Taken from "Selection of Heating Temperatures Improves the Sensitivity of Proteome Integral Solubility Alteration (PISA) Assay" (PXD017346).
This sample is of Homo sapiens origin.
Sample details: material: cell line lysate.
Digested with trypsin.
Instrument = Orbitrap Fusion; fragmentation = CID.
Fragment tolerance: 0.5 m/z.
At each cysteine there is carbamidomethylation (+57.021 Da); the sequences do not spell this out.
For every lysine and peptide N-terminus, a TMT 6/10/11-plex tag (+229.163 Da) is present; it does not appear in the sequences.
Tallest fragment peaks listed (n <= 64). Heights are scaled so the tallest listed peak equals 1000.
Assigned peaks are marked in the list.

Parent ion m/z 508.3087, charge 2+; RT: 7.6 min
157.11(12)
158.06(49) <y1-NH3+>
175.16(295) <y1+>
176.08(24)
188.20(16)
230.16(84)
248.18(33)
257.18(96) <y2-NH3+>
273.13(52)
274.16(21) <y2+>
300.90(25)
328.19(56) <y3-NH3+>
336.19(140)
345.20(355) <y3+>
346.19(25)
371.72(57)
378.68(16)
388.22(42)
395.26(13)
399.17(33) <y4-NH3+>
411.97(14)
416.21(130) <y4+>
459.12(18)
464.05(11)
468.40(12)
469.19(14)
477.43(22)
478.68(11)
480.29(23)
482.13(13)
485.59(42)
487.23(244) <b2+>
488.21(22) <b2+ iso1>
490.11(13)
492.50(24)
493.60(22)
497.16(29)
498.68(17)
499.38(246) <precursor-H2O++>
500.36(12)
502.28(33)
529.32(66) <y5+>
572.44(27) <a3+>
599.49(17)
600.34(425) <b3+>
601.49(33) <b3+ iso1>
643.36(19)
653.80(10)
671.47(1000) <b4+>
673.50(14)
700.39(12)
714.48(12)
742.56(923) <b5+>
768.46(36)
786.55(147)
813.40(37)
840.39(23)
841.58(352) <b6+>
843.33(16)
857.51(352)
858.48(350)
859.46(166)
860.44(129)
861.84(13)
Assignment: EQLAAVR
Certainty: 80%
Next best: none
Measured neutral mass: 1014.603 Da